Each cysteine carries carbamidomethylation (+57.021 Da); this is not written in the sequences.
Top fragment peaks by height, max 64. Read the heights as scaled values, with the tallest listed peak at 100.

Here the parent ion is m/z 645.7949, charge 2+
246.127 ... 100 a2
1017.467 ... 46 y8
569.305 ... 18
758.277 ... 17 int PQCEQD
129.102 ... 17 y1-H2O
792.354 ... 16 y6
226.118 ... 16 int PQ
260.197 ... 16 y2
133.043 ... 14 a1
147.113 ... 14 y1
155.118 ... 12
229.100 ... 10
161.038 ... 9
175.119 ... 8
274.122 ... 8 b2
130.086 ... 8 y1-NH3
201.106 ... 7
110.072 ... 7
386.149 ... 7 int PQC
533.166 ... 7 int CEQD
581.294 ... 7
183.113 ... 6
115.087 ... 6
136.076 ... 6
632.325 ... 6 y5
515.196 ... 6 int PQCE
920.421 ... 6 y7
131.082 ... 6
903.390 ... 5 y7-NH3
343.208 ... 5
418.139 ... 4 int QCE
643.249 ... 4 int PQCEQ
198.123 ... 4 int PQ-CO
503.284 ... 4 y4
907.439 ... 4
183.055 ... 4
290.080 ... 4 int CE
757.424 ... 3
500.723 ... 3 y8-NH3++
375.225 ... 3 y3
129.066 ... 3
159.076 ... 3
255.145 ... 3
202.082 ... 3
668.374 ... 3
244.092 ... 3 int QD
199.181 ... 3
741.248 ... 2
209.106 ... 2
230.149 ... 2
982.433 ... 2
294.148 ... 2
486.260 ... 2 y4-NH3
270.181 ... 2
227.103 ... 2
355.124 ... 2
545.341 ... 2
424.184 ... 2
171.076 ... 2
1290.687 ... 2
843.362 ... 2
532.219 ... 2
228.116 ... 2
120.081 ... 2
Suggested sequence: CLPQCEQDLK
Confidence in the match: 99%
Formula: C52H87N15O19S2
Theoretical neutral mass: 1289.5744 Da
Mass error: +0.6 ppm
Bond coverage: 8 of 9
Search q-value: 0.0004
Observed mass: 1289.575 Da

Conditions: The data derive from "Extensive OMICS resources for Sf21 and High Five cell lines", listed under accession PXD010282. Organisms in this study: Spodoptera frugiperda and Trichoplusia ni. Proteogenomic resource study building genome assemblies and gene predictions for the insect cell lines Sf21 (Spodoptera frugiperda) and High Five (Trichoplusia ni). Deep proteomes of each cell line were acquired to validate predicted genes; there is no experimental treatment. Experimental condition: strain: Sf21; material: cells; extract: tryptic peptides, high pH reversed-phase prefractionated; method: MaxQuant Andromeda peak list, HCD FTMS. Protein cleavage by trypsin. Fragments with a clear isotope pattern were recalculated as singly charged ions.